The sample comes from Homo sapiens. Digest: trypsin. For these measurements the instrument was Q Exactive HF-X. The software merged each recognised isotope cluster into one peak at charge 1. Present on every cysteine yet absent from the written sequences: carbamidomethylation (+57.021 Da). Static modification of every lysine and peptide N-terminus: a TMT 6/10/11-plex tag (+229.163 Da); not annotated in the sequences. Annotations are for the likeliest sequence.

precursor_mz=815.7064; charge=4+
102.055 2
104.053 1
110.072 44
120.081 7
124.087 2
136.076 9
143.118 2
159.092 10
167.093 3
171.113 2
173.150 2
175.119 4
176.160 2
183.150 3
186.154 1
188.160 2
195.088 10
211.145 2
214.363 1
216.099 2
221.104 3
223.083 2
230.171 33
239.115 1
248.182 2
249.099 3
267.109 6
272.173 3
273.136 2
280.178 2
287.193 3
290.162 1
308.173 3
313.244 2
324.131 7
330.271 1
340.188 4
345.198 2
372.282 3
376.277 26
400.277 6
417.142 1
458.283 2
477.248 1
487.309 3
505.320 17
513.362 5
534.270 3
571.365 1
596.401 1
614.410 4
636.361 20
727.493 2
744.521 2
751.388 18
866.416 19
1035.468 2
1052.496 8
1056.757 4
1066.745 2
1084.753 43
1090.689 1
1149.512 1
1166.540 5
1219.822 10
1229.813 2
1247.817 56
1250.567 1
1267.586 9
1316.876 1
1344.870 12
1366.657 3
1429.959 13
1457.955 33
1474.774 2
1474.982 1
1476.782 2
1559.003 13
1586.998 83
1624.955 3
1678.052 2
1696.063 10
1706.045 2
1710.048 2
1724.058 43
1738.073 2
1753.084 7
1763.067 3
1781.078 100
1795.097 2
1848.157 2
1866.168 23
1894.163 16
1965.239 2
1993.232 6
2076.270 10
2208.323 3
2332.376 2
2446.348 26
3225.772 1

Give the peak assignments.
ion	m/z
imm(E)	102.055
imm(M)	104.053
imm(H)	110.072
imm(Y)	136.076
internal GI-CO	143.118
imm(W)	159.092
internal HG-CO	167.093
internal GI	171.113
internal PI-CO	183.150
internal HG	195.088
internal PI	211.145
internal TN	216.099
whole tag	230.171
internal EH-CO	239.115
internal EH-H2O	249.099
internal EH	267.109
b1	287.193
internal HGI	308.173
internal EHG	324.131
internal PIE	340.188
a2	372.282
y1	376.277
b2	400.277
internal WDD	417.142
internal PIEH	477.248
y2-H2O	487.309
y2	505.320
b3	513.362
internal PIEHG	534.270
b4-H2O	596.401
b4	614.410
y3	636.361
b5	727.493
y4	751.388
y5	866.416
y6-NH3	1035.468
y6	1052.496
a6	1056.757
b6-H2O	1066.745
b6	1084.753
y7-NH3	1149.512
y7	1166.540
a7	1219.822
b7-H2O	1229.813
b7	1247.817
y8-NH3	1250.567
y8	1267.586
a8	1316.876
b8	1344.870
y9	1366.657
a9	1429.959
b9	1457.955
a10	1559.003
b10	1586.998
a11	1696.063
b11-H2O	1706.045
b11	1724.058
a12	1753.084
b12-H2O	1763.067
b12	1781.078
a13	1866.168
b13	1894.163
a14	1965.239
b14	1993.232
b15-H2O	2076.270
b16	2208.323

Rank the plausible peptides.
GILTLKYPIEHGIVTNWDDMEK
Est. probability: 0.99
Lower-ranked matches: none

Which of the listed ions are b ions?
b1, b2, b3, b4, b5, b6, b7, b8, b9, b10, b11, b12, b13, b14 and b16.